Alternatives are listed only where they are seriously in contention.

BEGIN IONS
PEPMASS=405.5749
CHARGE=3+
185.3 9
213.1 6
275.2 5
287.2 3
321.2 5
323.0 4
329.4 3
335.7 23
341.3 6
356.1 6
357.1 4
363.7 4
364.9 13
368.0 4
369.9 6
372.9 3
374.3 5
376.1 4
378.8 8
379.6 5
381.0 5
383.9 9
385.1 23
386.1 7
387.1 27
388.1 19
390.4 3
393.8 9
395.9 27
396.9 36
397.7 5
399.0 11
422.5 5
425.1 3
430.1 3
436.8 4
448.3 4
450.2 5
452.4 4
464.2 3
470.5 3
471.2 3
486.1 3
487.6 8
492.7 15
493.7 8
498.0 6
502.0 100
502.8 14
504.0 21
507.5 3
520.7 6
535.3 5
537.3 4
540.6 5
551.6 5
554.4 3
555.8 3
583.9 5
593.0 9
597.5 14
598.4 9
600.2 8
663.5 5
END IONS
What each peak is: 213.1 (b2) | 335.7 (b6²⁺) | 385.1 (b7²⁺) | 395.9 (y7²⁺) | 492.7 (b9²⁺ or y9-H2O²⁺) | 502.0 (y9²⁺) | 554.4 (b5)
Putative IDs: {"IVVIEDVKSGR": "moderate, 80%"}

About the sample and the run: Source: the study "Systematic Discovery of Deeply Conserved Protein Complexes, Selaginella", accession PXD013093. Sample: Selaginella moellendorffii. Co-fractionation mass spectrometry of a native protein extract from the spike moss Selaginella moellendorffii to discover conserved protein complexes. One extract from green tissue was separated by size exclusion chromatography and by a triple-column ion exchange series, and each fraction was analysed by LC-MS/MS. Sample details: run type: fraction series; material: green tissue; extract: native protein extract, size exclusion chromatography; fraction: SEC fraction 26. Digestion was done with trypsin. What were the spectra measured on? Orbitrap Fusion Lumos. Fragment m/z values are accurate only to about 0.5.